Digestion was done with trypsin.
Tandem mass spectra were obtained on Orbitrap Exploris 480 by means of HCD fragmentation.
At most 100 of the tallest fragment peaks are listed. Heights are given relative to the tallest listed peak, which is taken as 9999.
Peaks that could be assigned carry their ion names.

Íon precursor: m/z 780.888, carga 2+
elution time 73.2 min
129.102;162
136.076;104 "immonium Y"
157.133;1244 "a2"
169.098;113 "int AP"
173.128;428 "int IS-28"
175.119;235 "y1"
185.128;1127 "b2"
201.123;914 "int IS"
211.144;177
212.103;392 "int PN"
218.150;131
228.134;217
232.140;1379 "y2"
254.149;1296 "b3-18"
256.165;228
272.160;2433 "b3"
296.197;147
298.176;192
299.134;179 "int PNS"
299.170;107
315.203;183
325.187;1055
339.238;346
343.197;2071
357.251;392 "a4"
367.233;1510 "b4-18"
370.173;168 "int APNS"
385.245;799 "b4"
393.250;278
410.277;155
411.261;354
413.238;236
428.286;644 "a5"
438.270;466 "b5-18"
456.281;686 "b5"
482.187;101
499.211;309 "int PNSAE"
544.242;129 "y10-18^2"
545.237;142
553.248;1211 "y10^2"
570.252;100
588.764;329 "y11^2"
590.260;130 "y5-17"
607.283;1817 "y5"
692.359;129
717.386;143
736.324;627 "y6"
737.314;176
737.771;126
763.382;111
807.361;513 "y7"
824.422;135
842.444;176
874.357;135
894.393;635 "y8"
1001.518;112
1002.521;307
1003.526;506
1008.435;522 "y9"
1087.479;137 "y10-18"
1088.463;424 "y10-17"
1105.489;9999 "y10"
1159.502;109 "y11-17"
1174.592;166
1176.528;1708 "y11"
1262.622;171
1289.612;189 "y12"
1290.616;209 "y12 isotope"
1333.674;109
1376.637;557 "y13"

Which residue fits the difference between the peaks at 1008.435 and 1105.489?
That is a gap of 97.054, so it matches proline (P) (residue mass 97.053).

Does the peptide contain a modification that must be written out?
Yep: deamidation on N13.

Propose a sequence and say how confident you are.
AISLAPNSAEPYN(+0.98)GR (0.98)

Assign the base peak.
m/z 1105.489 is due to y10, that is, the last 10 residues (PNSAEPYNGR), charge 1+.

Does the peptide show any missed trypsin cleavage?
No site was missed.

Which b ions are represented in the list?
b2, b3, b4 and b5.

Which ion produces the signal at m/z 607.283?
The ion at m/z 607.283 is y5, corresponding to the last 5 residues (PYNGR), charge 1+.